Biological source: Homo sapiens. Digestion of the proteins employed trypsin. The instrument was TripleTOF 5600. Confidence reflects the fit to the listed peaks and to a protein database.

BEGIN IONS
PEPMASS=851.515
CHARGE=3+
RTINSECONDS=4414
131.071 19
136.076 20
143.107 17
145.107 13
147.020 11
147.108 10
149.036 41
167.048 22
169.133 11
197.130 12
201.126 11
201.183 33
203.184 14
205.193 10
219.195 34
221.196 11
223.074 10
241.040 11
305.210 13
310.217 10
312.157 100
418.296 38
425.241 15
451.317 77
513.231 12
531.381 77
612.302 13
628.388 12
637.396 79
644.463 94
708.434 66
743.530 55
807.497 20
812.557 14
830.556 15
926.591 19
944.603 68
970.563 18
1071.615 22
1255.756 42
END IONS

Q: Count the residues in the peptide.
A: Residue count: 17.

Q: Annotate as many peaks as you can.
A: 451.317 (y1 +K[iTRAQ8plex]), 637.396 (y2 +W), 708.434 (y3 +A), 807.497 (y4 +V), 970.563 (y5 +Y), 1071.615 (y6 +T), 418.296 (b1 +[iTRAQ8plex]-L), 531.381 (b2 +L), 644.463 (b3 +I), 743.530 (b4 +V), 830.556 (b5 +S), 944.603 (b6 +N), 1255.756 (b9 +PVD), 812.557 (b5-H2O), 926.591 (b6-H2O), 312.157 (PVD internal), 425.241 (PVDI internal), 136.076 (imm(Y)), 305.210 (whole tag)

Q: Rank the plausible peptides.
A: [iTRAQ8plex]-LLIVSNPVDILTYVAWK[iTRAQ8plex]
Estimated probability: 85%
Runners-up: [iTRAQ8plex]-LIIVSNPVDILTYVAWK[iTRAQ8plex], 15%

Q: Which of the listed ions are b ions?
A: b1, b2, b3, b4, b5, b6 and b9.

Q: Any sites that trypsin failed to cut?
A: None.

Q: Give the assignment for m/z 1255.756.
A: The m/z 1255.756 peak is b9, meaning the first 9 residues (LLIVSNPVD), charge 1+.